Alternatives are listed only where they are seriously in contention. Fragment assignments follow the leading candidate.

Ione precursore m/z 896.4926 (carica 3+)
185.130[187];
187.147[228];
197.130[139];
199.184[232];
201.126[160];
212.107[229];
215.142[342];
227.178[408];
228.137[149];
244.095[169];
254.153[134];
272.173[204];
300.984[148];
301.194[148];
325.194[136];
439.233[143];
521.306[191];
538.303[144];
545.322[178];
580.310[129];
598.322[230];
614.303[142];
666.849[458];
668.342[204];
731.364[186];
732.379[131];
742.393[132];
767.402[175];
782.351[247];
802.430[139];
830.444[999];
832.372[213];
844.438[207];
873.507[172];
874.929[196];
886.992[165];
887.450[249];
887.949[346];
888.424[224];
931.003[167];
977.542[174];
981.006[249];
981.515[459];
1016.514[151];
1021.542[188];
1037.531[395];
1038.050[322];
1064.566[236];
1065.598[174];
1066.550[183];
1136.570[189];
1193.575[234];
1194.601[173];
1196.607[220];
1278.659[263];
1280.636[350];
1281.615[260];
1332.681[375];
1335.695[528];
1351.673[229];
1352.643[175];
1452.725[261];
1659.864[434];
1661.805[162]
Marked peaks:
y2	272.173
y7	844.438
y11	1278.659
y12	1335.695
y12^2	668.342
y15	1659.864
y15^2	830.444
y16^2	886.992
y18^2	981.006
b2	185.130
b6	614.303
y18^2 M+1	981.515
Match: IAENSVITSLPNIGPSLHLWEGSPR (probable)
PTMs: none
Formula: C120H191N33O37
Monoisotopic mass: 2686.4079 Da
Mass error: +17.9 ppm
Explained intensity: 27%
Bonds covered: 9 of 24
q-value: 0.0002
Protein match: Isoform B of Protein SON (SON, P18583-3)
Position in protein: 2260-2284
Species: Homo sapiens
Order taken from the database: I1-A2, E3-V6, T8-S9, P11-I13, P15-H18, L19-S23, P24-R25

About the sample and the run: Sample: Homo sapiens. Recorded for this sample: strain: HK-2; material: cells. enzyme=trypsin. For these measurements the instrument was Q Exactive and fragmentation was done by HCD.